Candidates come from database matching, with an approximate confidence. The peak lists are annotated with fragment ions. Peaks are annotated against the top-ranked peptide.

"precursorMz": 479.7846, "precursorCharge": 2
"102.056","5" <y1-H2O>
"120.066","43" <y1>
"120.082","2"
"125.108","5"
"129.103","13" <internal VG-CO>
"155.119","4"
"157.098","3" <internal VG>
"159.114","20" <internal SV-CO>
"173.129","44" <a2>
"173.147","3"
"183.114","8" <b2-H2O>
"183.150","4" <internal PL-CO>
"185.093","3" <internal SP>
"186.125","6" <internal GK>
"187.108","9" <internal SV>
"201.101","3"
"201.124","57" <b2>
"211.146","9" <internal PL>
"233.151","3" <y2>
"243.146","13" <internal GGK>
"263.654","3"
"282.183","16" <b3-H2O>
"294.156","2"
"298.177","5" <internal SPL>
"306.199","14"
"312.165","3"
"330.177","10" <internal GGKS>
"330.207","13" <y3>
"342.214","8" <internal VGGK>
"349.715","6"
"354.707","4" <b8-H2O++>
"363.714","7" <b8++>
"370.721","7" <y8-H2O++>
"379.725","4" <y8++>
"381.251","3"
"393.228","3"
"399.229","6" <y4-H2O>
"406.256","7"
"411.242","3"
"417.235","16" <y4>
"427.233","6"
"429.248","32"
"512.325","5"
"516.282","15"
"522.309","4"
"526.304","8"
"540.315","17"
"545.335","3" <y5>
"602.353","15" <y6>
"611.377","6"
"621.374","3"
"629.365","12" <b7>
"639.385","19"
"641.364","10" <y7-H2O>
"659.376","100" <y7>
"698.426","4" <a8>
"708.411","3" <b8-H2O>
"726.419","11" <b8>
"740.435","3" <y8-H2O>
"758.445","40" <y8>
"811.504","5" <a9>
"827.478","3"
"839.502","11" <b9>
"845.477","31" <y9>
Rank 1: LSVGGKSPLT, near certain
Modifications: none | Elemental formula: C42H75N11O14 | Matched intensity: 76% | Backbone bonds with an ion: 9 of 9 | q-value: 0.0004 | From protein: Aldehyde:ferredoxin oxidoreductase (SAMN02745219_01163, A0A1M6EA57) | Residues: 72-81 | Observed mass: 957.555 Da | Residues whose order the peaks leave open: none

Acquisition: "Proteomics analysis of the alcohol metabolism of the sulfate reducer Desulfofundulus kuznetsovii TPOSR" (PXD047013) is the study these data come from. Origin (species): Desulfofundulus sp. TPOSR. Sample details: strain: TPOSR (DSM 110707); genome: GCF_011393055.1; material: cells; treatment: methanol (20 mM) as electron donor; time: mid-exponential phase. The protease here was trypsin. The measurements used Orbitrap Exploris 480 as the mass spectrometer and HCD for fragmentation.